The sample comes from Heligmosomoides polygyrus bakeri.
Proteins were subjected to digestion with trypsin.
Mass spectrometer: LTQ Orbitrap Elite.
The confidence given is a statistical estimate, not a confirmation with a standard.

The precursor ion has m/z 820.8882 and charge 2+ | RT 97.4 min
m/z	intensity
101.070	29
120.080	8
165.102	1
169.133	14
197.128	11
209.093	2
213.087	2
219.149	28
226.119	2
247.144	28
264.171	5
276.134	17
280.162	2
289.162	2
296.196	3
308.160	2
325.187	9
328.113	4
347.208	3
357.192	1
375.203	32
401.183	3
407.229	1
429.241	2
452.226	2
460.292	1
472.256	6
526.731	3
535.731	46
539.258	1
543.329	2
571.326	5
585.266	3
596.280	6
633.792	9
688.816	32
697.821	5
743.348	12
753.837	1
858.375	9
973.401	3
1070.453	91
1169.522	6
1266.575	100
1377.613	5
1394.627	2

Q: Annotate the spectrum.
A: y3 +GGR = 289.162 | y4 +Y = 452.226 | y5 +S = 539.258 | y6 +G = 596.280 | y7 +F = 743.348 | y8 +D = 858.375 | y9 +D = 973.401 | y10 +P = 1070.453 | y10(2+) = 535.731 | y11 +V = 1169.522 | y11(2+) = 585.266 | y12 +P = 1266.575 | y12(2+) = 633.792 | y13 +Q = 1394.627 | y13(2+) = 697.821 | b2 +VF = 247.144 | b3 +Q = 375.203 | b4 +P = 472.256 | b5 +V = 571.326 | y10-H2O(2+) = 526.731 | y13-NH3 = 1377.613 | y13-H2O(2+) = 688.816 | b3-H2O = 357.192 | a2 = 219.149 | a3 = 347.208 | a5 = 543.329 | int. PV-CO = 169.133 | int. PV = 197.128 | int. PD = 213.087 | int. QP = 226.119 | int. FQ = 276.134 | int. QPV = 325.187 | int. PDD = 328.113 | Q immonium = 101.070 | F immonium = 120.080

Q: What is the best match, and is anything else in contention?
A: VFQPVPDDFGSYGGR
Est. probability: 0.99

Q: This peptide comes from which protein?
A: YDG domain-containing protein (HPBE_LOCUS1132, A0A183F4N9), residues 68 to 82.